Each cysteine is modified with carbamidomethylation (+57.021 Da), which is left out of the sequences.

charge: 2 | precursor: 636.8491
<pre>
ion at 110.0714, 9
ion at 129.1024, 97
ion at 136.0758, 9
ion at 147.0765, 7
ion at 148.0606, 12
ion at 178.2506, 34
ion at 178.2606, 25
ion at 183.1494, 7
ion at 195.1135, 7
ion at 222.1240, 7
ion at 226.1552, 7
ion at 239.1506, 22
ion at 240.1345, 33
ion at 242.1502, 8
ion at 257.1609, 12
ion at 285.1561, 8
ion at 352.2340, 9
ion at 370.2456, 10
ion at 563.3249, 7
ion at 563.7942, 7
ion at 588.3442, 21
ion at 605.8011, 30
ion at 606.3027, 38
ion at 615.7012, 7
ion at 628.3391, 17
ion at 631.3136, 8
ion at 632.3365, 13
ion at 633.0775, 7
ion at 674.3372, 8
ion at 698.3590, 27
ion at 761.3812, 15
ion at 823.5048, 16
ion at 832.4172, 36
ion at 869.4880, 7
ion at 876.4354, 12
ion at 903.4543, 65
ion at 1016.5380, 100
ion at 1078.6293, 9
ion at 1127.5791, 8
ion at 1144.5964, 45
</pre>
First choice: KQLAAENRLTE, probability 99%
PTMs: none
Error: +0.2 ppm
Intensity explained: 51%
Taxon: Homo sapiens
Residues the ladder does not order: N7-T10
Fragment matches:
* 1016.5380 = y9
* 903.4543 = y8
* 1144.5964 = y10
* 832.4172 = y7
* 240.1345 = b2-NH3
* 239.1506 = b2-H2O
* 628.3391 = precursor-NH3++
* 761.3812 = y6
* 632.3365 = y5
* 148.0606 = y1
* 257.1609 = b2
* 370.2456 = b3
* 352.2340 = b3-H2O
* 242.1502 = int. QL
* 1127.5791 = y10-NH3
* 563.7942 = y10-H2O++
* 563.3249 = b10++

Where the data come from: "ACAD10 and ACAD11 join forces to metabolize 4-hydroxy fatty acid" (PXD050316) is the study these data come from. The sample was sourced from Homo sapiens. The study examines how ACAD10 and ACAD11 metabolize 4-hydroxy fatty acids and how ACAD10 is internally cleaved during maturation. This dataset contains proteomic analysis of HA-tagged ACAD10 pulled down from HepG2 cells, used to map the internal cleavage site of ACAD10 by searching with trypsin or GluC (semi-specific) digestion settings. The sample: material: cell lysate affinity pull-down; extract: anti-HA pull-down. The enzyme used for digestion was Glu-C. Note that the data were acquired on Orbitrap Fusion Lumos with HCD fragmentation.